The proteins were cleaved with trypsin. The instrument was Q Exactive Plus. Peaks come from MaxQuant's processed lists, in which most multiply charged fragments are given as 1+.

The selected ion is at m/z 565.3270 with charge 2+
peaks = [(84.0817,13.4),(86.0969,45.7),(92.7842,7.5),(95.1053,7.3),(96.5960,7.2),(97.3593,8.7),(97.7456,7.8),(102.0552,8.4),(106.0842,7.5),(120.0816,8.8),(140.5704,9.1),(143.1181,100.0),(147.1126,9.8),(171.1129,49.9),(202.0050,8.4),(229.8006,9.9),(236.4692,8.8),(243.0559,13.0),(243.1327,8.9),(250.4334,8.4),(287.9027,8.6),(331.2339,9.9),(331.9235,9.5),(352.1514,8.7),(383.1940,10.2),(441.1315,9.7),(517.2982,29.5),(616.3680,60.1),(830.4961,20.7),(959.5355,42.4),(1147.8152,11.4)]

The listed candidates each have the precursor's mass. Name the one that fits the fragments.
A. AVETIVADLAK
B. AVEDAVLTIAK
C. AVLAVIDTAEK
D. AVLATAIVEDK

Candidate A. Matched b and y ions per candidate: 7 for A, 5 for B, 3 for C and 3 for D.

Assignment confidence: 99%
Interpreted peaks:
m/z 84.0817: immonium K-NH3
m/z 86.0969: immonium L/I
m/z 102.0552: immonium E
m/z 143.1181: a2
m/z 147.1126: y1
m/z 171.1129: b2
m/z 331.2339: y3
m/z 383.1940: b4-H2O
m/z 517.2982: y5
m/z 616.3680: y6
m/z 830.4961: y8
m/z 959.5355: y9